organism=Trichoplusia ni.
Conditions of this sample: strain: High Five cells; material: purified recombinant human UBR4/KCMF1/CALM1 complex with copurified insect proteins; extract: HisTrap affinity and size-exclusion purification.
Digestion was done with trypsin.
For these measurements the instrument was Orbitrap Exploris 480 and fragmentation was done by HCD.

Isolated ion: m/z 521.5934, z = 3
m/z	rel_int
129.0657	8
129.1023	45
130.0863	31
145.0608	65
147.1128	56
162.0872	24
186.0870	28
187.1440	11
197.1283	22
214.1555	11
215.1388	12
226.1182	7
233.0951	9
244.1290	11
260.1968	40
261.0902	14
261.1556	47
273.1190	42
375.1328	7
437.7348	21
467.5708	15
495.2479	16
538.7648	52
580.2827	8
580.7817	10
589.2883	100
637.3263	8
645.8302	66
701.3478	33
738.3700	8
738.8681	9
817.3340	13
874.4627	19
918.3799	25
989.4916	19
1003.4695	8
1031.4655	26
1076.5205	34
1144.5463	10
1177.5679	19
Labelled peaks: 147.1128 [y1], 260.1968 [y2], 874.4627 [y7], 437.7348 [y7²⁺], 989.4916 [y8], 495.2479 [y8²⁺], 1076.5205 [y9], 538.7648 [y9²⁺], 1177.5679 [y10], 589.2883 [y10²⁺], 645.8302 [y11²⁺], 738.3700 [y13²⁺], 145.0608 [b2], 273.1190 [b3], 129.1023 [y1-H2O], 130.0863 [y1-NH3], 580.2827 [y10-H2O²⁺], 701.3478 [y12-NH3²⁺], 186.0870 [GQ internal], 187.1440 [LT-CO internal], 197.1283 [LT-H2O internal], 215.1388 [LT internal], 580.7817 [y10-H2O²⁺ M+1], 738.8681 [y13²⁺ M+1]
ID: SGQLTSDAEREELK
Match probability: 99%
Modifications: none
Calculated monoisotopic mass: 1561.7584 Da
Cleavages seen: 9 of 13
Source protein: Integrator complex subunit 2 (LOC113500971, A0A7E5WAJ7)
Organism: Trichoplusia ni
Precursor neutral mass: 1561.758 Da
Residues the ladder does not order: A8-E12